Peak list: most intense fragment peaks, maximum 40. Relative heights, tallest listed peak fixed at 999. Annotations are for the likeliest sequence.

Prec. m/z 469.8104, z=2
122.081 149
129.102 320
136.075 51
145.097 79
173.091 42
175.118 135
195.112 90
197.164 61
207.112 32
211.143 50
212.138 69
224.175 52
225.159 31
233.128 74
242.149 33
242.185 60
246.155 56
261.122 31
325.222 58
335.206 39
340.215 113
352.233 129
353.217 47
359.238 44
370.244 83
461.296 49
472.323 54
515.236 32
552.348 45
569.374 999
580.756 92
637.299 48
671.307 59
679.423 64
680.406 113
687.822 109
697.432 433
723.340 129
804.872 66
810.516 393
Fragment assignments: 175.118 (y(1)) | 246.155 (y(2)) | 359.238 (y(3)) | 472.323 (y(4)) | 569.374 (y(5)) | 697.432 (y(6)) | 810.516 (y(7)) | 242.185 (b(2)) | 370.244 (b(3)) | 552.348 (y(5)-NH3) | 680.406 (y(6)-NH3) | 224.175 (b(2)-H2O) | 225.159 (b(2)-NH3) | 352.233 (b(3)-H2O) | 353.217 (b(3)-NH3) | 461.296 (parent-NH3++) | 211.143 (int PL) | 242.149 (int LQ)
Plausible peptides:
1. KLQPLLAR, 0.99
Mods: none
Theoretical neutral mass: 937.6073 Da
Error: -1.1 ppm
Matched intensity: 61%
From protein: Clathrin heavy chain (SS50377_14164, V6LQ88)
Organism: Spironucleus salmonicida
Precursor neutral mass: 937.606 Da
Residues the ladder does not order: none

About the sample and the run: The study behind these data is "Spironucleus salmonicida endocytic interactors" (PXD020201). The sample material stems from Spironucleus salmonicida. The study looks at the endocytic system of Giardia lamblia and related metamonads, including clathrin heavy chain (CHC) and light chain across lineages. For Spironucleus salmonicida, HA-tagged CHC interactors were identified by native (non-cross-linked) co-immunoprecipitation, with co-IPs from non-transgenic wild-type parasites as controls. Experimental condition: extract: native anti-HA co-immunoprecipitation eluate. The peptides result from digestion with trypsin. Run on Orbitrap Fusion Lumos.